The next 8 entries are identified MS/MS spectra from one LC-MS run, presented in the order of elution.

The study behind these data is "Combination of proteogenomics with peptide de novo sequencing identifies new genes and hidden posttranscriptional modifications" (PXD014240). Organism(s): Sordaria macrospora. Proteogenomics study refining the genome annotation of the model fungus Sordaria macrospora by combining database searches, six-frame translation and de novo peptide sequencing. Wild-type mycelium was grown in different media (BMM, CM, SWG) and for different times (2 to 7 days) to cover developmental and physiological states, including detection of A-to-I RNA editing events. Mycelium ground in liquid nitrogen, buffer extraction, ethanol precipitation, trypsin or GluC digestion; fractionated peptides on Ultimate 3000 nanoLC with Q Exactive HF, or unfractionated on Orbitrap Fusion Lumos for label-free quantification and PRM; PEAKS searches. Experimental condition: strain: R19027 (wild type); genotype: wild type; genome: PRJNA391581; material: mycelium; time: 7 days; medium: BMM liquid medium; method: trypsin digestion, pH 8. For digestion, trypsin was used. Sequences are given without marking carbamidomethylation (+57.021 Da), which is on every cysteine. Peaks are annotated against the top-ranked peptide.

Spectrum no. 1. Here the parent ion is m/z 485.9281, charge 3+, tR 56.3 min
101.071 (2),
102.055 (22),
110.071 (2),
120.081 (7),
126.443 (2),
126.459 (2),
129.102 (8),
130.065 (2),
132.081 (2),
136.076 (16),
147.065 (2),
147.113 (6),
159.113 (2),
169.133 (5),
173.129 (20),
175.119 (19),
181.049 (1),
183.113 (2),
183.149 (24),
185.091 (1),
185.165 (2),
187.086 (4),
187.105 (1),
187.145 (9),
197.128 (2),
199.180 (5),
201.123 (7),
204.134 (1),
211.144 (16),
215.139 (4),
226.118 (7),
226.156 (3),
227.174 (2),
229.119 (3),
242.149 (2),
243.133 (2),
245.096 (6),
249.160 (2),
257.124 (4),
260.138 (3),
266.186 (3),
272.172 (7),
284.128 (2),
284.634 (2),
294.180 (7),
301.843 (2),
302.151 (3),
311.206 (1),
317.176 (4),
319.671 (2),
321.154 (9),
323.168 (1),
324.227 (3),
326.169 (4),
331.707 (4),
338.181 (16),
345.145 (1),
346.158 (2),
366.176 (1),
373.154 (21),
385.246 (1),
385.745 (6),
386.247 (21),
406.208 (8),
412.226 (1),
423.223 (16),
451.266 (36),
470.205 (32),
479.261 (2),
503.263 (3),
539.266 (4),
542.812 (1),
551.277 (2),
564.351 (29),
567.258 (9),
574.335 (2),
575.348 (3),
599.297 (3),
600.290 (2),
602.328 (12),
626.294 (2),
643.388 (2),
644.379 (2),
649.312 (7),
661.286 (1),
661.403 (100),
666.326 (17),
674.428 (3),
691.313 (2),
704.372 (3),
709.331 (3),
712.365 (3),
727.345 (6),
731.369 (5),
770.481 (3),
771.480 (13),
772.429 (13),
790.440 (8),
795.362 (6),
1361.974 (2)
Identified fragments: 101.071: a2, 102.055: Imm-E, 136.076: Imm-Y, 169.133: internal PV-CO, 175.119: y1, 183.149: internal PL-CO, 197.128: internal PV, 199.180: internal LI-CO, 201.123: internal VE-CO, 211.144: internal PL, 226.118: b3, 227.174: internal LI, 229.119: internal VE, 245.096: internal PM[Oxidation], 294.180: internal PPV, 321.154: y2-NH3, 324.227: internal PLI, 326.169: internal PVE, 338.181: y2, 373.154: b4, 406.208: b5-CH4SO, 423.223: internal PPVE, 451.266: y3, 470.205: b5, 503.263: b6-CH4SO, 539.266: a6, 564.351: y4, 567.258: b6, 602.328: b7-CH4SO, 644.379: y5-NH3, 661.403: y5, 666.326: b7, 731.369: b8-CH4SO, 772.429: y6-H2O, 790.440: y6, 795.362: b8
Leading candidate: AGPM[Oxidation]PPVEPLIYR
Match confidence: 99%
Alternatives: -
Matched intensity: 69% | Bond coverage: 10 of 12 | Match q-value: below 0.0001 | Measured neutral mass: 1454.762 Da

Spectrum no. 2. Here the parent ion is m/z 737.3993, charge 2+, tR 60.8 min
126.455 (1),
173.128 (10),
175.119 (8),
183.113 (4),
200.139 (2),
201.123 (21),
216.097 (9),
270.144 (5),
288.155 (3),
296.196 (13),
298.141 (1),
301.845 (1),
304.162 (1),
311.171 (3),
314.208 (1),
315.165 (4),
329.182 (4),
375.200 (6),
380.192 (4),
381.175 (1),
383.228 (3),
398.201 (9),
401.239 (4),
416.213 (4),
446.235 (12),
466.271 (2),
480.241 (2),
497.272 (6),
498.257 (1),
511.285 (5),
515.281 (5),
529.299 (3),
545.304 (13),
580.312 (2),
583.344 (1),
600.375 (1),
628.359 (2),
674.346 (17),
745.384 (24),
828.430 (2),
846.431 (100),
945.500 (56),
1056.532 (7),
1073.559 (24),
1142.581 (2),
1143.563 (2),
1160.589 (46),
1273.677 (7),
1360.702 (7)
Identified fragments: 173.128: a2, 175.119: y1, 183.113: b2-H2O, 201.123: b2, 216.097: internal SQ, 270.144: internal SLS-H2O, 288.155: internal SLS, 296.196: b3-H2O, 304.162: y2, 311.171: internal LSQ-H2O, 314.208: b3, 315.165: internal SQV, 329.182: internal LSQ, 375.200: y3, 383.228: b4-H2O, 401.239: b4, 416.213: internal SLSQ, 446.235: y4, 511.285: b5-H2O, 529.299: b5, 545.304: y5, 674.346: y6, 745.384: y7, 846.431: y8, 945.500: y9, 1056.532: y10-NH3, 1073.559: y10, 1142.581: y11-H2O, 1143.563: y11-NH3, 1160.589: y11, 1273.677: y12, 1360.702: y13
Leading candidate: ISLSQVTAEVAAER
Match confidence: 99%
Alternatives: -
Matched intensity: 91% | Bond coverage: 13 of 13 | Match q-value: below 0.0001 | Measured neutral mass: 1472.784 Da

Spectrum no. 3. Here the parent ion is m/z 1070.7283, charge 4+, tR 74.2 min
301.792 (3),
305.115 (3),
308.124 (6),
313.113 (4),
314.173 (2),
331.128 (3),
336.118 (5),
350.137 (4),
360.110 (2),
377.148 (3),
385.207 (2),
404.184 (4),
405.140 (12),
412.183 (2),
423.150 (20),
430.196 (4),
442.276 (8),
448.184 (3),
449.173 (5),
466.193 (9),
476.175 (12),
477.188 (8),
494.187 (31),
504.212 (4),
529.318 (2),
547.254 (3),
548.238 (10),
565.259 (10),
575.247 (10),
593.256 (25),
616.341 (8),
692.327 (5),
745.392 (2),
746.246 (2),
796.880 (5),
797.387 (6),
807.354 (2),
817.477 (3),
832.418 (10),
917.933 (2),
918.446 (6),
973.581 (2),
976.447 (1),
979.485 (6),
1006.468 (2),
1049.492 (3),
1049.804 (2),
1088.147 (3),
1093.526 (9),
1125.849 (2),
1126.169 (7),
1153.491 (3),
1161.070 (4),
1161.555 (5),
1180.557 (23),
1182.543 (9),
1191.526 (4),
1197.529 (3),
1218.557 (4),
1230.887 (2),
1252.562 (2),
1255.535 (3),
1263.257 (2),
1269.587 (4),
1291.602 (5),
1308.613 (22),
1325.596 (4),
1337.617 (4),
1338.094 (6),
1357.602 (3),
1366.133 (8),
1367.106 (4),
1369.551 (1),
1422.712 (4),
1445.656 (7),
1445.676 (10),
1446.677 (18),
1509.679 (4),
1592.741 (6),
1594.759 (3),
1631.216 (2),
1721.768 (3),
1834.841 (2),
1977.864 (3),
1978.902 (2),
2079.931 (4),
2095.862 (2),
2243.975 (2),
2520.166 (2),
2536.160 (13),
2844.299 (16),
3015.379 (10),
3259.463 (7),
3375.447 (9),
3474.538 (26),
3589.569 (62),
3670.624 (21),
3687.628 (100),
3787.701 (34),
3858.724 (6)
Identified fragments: 308.124: b3, 314.173: internal VVD, 336.118: internal GYD, 350.137: internal YDA, 385.207: internal DAVV, 405.140: b4-H2O, 423.150: b4, 442.276: y4, 466.193: a5, 476.175: b5-H2O, 494.187: b5, 565.259: a6, 575.247: b6-H2O, 593.256: b6, 616.341: y6, 692.327: b7, 745.392: y7, 796.880: y14++, 797.387: y14++ iso1, 807.354: b8, 832.418: y8, 917.933: y16++, 979.485: y9, 1093.526: y10, 1180.557: y11, 1291.602: y12-NH3, 1308.613: y12, 1445.676: y13, 1446.677: y13 iso1, 1592.741: y14, 1721.768: y15, 1977.864: y36-H2O++, 2536.160: y22, 3015.379: y27, 3259.463: y29, 3670.624: y33-NH3, 3687.628: y33
Leading candidate: SGYDAVVDVDDEGDLGHTDLQEDLEFHQSNFSESSPLGR
Match confidence: 99%
Alternatives: -
Matched intensity: 56% | Bond coverage: 21 of 38 | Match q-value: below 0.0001 | Measured neutral mass: 4278.884 Da

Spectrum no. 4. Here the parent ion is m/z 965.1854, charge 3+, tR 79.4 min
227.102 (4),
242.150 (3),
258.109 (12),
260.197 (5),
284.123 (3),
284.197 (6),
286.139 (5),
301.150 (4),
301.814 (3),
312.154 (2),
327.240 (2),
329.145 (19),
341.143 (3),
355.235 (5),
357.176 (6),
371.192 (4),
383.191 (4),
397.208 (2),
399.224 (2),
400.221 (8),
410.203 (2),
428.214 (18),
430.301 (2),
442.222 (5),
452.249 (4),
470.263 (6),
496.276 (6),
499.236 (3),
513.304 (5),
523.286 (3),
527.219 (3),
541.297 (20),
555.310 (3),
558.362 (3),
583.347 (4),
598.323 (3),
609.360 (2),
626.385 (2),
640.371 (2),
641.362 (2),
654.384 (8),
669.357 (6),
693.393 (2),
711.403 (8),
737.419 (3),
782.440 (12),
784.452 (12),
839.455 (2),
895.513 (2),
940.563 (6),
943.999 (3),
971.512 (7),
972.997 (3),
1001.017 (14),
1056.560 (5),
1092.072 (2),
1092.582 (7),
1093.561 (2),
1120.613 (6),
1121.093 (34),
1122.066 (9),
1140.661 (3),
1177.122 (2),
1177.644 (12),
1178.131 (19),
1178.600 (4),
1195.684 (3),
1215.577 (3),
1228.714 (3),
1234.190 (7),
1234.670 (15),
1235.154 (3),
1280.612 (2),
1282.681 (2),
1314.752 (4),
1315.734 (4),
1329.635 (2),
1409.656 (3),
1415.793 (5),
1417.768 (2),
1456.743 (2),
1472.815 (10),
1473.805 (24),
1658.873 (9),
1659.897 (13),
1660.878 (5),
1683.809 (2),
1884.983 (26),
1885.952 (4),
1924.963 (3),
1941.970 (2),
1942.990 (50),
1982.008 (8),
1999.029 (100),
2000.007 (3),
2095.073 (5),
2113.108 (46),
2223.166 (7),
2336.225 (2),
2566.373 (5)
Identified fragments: 227.102: internal PE, 242.150: internal LGA, 258.109: b3, 260.197: y2, 284.123: internal GPE, 284.197: internal AVL, 286.139: internal DAV, 301.150: a4, 329.145: b4, 341.143: internal GGPE, 355.235: internal LLGA, 357.176: internal ADAV, 399.224: internal DAVL, 400.221: a5, 410.203: b5-H2O, 428.214: b5, 430.301: y4, 513.304: a6, 523.286: b6-H2O, 541.297: b6, 558.362: y5, 626.385: a7, 654.384: b7, 693.393: b8-H2O, 711.403: b8, 782.440: b9, 784.452: y7, 895.513: b10, 940.563: y8, 971.512: y18++, 1056.560: y20++, 1092.072: y21++, 1140.661: y10, 1177.122: y23++, 1314.752: y12, 1415.793: y13, 1472.815: y14, 1658.873: y15, 1884.983: y17, 1924.963: y18-NH3, 1941.970: y18, 1982.008: y19-NH3, 1999.029: y19, 2095.073: y20-NH3, 2223.166: y22-NH3, 2336.225: b24
Leading candidate: AADAVLLGAIGGPEWGTSSTVRPEQGLLK
Match confidence: 99%
Alternatives: -
Matched intensity: 50% | Bond coverage: 20 of 28 | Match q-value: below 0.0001 | Measured neutral mass: 2892.534 Da

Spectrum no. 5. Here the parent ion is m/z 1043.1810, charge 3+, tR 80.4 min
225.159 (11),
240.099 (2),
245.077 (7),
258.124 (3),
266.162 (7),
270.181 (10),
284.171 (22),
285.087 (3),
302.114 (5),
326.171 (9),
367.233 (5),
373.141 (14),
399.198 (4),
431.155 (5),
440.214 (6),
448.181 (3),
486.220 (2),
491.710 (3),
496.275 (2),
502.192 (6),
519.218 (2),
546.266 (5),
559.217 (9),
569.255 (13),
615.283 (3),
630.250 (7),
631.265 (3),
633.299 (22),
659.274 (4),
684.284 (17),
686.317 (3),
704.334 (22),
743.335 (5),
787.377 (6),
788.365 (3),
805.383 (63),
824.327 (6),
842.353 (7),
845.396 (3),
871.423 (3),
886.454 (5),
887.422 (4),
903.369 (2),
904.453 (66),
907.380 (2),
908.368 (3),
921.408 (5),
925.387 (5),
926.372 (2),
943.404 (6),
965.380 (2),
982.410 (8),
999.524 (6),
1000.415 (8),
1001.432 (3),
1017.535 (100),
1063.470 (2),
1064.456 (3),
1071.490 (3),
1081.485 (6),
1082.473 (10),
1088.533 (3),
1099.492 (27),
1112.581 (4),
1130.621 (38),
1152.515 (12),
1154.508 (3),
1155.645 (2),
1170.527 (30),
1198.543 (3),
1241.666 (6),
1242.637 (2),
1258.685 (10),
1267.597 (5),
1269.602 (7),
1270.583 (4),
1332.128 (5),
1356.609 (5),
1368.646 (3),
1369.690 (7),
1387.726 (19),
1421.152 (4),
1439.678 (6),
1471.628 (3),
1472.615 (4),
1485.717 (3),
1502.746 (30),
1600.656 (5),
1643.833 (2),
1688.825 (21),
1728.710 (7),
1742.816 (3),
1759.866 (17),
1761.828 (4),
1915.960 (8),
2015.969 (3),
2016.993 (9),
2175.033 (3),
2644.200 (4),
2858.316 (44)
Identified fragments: 245.077: internal ED, 258.124: internal AW, 266.162: y2-H2O, 270.181: b3, 284.171: y2, 302.114: internal WD, 326.171: internal PVE, 367.233: b4, 399.198: y3, 431.155: internal WDE, 440.214: internal PVEN, 486.220: internal DEQI, 502.192: internal AWDE, 546.266: y4, 559.217: internal WDEQ, 569.255: internal PVENE, 615.283: y5-H2O, 633.299: y5, 684.284: internal PVENED, 704.334: y6, 787.377: y7-H2O, 805.383: y7, 871.423: y15-H2O++, 887.422: y8-NH3, 904.453: y8, 999.524: y9-H2O, 1017.535: y9, 1130.621: y10, 1258.685: y11, 1269.602: b13, 1387.726: y12, 1421.152: y26-NH3++, 1485.717: y13-NH3, 1502.746: y13, 1688.825: y14, 1759.866: y15, 1915.960: y17, 2016.993: y18, 2644.200: y24-H2O
Leading candidate: VAVPVENEDGTTGVAWDEQIIVTASFDHK
Match confidence: 99%
Alternatives: -
Matched intensity: 62% | Bond coverage: 19 of 28 | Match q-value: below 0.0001 | Measured neutral mass: 3126.521 Da

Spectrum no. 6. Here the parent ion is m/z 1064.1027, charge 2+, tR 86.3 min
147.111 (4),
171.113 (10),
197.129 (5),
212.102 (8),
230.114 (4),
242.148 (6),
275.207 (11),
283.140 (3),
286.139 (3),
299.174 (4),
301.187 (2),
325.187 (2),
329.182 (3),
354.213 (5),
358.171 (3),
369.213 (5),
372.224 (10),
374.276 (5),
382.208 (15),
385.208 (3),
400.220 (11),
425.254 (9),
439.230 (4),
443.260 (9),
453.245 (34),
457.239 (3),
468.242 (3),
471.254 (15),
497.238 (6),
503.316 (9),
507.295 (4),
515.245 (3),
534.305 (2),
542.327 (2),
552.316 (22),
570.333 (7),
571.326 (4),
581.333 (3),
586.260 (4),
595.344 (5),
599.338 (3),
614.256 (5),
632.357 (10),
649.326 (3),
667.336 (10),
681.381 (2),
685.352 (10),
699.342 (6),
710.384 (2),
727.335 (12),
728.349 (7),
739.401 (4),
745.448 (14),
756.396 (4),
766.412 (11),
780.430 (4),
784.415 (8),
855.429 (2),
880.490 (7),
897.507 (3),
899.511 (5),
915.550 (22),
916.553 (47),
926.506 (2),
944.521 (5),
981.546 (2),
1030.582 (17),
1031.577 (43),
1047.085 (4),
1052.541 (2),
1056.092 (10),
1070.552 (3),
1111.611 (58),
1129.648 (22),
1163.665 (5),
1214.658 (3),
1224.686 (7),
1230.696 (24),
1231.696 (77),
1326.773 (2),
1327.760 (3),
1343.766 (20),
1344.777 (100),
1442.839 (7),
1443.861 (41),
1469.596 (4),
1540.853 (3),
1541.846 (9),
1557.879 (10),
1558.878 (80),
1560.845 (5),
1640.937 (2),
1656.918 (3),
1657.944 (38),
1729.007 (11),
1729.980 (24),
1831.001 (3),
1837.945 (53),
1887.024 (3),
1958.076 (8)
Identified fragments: 147.111: y1, 171.113: b2, 212.102: internal AGT-H2O, 230.114: internal AGT, 242.148: b3, 275.207: y2, 286.139: internal AVD, 299.174: b4, 329.182: internal GTAV, 372.224: a5, 374.276: y3, 382.208: b5-H2O, 385.208: internal AVDV, 400.220: b5, 443.260: a6, 453.245: b6-H2O, 471.254: b6, 503.316: y4, 542.327: a7, 552.316: b7-H2O, 570.333: b7, 632.357: y5, 667.336: b8-H2O, 685.352: b8, 745.448: y6, 766.412: b9-H2O, 784.415: b9, 897.507: b10, 915.550: y8, 1030.582: y9, 1129.648: y10, 1230.696: y11, 1326.773: y12-NH3, 1343.766: y12, 1442.839: y13, 1540.853: y14-NH3, 1557.879: y14, 1656.918: y15
Leading candidate: GLAGTAVDVLTVDGLLEEVKK
Match confidence: 99%
Alternatives: -
Matched intensity: 33% | Bond coverage: 18 of 20 | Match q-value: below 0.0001 | Measured neutral mass: 2126.191 Da

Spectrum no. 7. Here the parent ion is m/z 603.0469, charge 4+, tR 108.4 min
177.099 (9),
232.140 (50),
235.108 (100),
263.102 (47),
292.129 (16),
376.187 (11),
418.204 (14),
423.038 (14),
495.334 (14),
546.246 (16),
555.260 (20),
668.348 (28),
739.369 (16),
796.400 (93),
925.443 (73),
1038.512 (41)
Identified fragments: 232.140: y2, 235.108: a2, 263.102: b2, 292.129: internal YQ, 376.187: b3, 418.204: y4, 555.260: y5, 668.348: y6, 796.400: y8, 925.443: y9
Leading candidate: DFLWGFATAAYQIEGAIHADGR
Match confidence: 90%
Alternatives: -
Matched intensity: 81% | Bond coverage: 8 of 21 | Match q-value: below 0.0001 | Measured neutral mass: 2408.158 Da

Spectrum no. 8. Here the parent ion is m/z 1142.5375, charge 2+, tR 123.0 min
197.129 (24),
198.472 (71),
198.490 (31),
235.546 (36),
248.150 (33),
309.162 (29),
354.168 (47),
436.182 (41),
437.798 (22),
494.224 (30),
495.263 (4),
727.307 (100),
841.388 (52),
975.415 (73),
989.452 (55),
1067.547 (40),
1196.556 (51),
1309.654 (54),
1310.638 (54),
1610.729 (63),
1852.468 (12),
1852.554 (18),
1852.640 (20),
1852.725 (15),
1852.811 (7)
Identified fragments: 197.129: a2, 354.168: b3, 436.182: y3, 494.224: b5-H2O, 727.307: y5, 975.415: b8, 1196.556: y9, 1309.654: y10
Leading candidate: [Gln->pyro-Glu]-QIEASYNWLENLIYQCEK
Match confidence: 90%
Alternatives: -
Matched intensity: 43% | Bond coverage: 5 of 17 | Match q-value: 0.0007 | Measured neutral mass: 2283.060 Da